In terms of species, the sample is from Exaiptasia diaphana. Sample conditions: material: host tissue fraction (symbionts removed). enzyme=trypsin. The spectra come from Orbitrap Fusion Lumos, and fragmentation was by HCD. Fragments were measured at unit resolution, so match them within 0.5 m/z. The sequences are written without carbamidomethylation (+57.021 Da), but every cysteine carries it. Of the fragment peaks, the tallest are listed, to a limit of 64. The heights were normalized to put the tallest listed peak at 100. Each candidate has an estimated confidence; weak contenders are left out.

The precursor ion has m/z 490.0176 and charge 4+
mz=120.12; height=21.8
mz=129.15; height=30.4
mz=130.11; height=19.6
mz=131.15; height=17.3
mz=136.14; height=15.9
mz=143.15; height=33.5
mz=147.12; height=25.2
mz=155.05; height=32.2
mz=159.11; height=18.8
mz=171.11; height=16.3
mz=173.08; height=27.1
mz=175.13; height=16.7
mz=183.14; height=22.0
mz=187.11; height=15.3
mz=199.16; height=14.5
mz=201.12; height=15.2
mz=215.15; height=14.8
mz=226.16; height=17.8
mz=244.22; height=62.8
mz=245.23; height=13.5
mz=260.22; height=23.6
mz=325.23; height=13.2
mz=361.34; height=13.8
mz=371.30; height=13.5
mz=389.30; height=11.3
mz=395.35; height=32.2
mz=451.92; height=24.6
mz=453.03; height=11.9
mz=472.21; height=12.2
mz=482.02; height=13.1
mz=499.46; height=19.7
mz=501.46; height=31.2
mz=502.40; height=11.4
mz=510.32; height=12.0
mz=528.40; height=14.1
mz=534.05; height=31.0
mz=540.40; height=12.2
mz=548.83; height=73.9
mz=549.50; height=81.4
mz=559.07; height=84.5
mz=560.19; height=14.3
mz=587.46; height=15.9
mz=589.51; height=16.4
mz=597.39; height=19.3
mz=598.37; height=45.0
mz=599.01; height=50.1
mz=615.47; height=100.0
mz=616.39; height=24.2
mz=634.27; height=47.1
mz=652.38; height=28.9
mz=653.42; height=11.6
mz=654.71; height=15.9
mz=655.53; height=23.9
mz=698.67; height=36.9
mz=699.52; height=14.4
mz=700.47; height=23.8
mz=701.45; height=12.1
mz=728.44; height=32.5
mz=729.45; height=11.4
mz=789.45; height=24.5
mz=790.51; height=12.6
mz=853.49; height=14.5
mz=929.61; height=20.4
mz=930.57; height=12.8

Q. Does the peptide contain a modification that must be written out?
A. Negative.

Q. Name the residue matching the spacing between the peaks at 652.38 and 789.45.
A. Taking the difference yields 137.07, in agreement with histidine (H), residue mass 137.06.

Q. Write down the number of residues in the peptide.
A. 16 residues.

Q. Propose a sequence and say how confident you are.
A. ERIESLLDVLHYKGER
Reliability: confident

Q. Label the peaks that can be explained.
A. imm Y = 136.14, y1 = 175.13, y3 = 361.34, a3 = 371.30, y6 2+ = 395.35, y7 2+ = 451.92, y8 2+ = 501.46, b4-H2O = 510.32, b4 or b9 2+ = 528.40, y9 2+ = 559.07, b5-H2O = 597.39, b5-NH3 = 598.37, y10 2+ or b5 = 615.47, y5 = 652.38, b6 = 728.44, b6 M+1 = 729.45, y6 = 789.45, y6 M+1 = 790.51

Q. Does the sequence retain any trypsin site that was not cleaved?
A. Total missed: 2 (after R2 and K13).

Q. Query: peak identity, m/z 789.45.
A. What appears at m/z 789.45 is y6, namely the last 6 residues (HYKGER), charge 1+.